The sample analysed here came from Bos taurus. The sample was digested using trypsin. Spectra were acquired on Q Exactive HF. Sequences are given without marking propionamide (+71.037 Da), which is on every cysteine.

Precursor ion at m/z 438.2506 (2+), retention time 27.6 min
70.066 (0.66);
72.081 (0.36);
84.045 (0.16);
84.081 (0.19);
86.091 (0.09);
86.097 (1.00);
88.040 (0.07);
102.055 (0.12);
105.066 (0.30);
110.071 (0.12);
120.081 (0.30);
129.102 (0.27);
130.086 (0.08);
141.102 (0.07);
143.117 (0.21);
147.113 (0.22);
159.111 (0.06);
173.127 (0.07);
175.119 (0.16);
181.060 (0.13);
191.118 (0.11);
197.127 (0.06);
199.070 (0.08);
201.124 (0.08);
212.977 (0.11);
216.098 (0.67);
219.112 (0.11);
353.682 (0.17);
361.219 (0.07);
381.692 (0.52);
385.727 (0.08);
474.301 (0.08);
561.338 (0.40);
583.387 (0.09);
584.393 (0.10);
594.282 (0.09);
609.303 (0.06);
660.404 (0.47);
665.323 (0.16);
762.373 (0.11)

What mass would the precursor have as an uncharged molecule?
Neutral mass: 874.487 Da; formula: (m/z − 1.00728) × 2.

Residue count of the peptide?
Residue count: 8.

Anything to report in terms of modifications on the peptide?
None to report.

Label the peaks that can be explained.
175.119  y1+
361.219  y3+
474.301  y4+
561.338  y5+
660.404  y6+
216.098  b2+
385.727  y7-H2O++
199.070  b2-NH3+
173.127  internal-SL-CO
201.124  internal-SL
72.081  Imm-V
84.045  Imm-Q-NH3
86.097  Imm-L/I

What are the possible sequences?
SQVSLSVR, 0.99

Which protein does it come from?
Ig heavy chain variable region (A0A6B9SBI8), residues 76 to 83.

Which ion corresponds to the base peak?
m/z 86.097 = Imm-L/I; the immonium ion of leucine or isoleucine.

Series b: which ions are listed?
b2.